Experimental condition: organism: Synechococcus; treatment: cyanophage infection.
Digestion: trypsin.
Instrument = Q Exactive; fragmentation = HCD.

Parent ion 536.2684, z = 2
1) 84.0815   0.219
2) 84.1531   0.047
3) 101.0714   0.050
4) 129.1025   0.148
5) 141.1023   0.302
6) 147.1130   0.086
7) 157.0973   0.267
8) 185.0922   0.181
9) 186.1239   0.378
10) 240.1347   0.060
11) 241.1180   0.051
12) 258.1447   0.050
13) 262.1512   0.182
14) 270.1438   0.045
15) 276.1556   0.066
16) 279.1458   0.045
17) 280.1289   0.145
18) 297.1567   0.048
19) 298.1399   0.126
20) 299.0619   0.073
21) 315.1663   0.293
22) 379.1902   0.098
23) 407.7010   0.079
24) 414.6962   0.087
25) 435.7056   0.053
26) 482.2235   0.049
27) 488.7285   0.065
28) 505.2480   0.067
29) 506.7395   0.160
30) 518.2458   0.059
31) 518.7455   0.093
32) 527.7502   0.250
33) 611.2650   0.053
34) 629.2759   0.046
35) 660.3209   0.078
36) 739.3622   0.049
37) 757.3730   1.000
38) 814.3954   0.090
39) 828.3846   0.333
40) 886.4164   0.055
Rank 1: K[+57.0215]EPPASEEK
Certainty: weak, 45%
Not ruled out: [+57.0215]-KEPPASEEK - weak, 45%
These differ only in where the modification sits.
Peaks accounted for for the leading candidate:
84.0815  immonium K-NH3
129.1025  y1-H2O
147.1130  y1
258.1447  y2-H2O
276.1556  y2
297.1567  b2-H2O
298.1399  b2-NH3
315.1663  b2
379.1902  y7²⁺
482.2235  int(PPASE)
611.2650  int(PPASEE)
660.3209  y6
739.3622  y7-H2O
757.3730  y7
886.4164  y8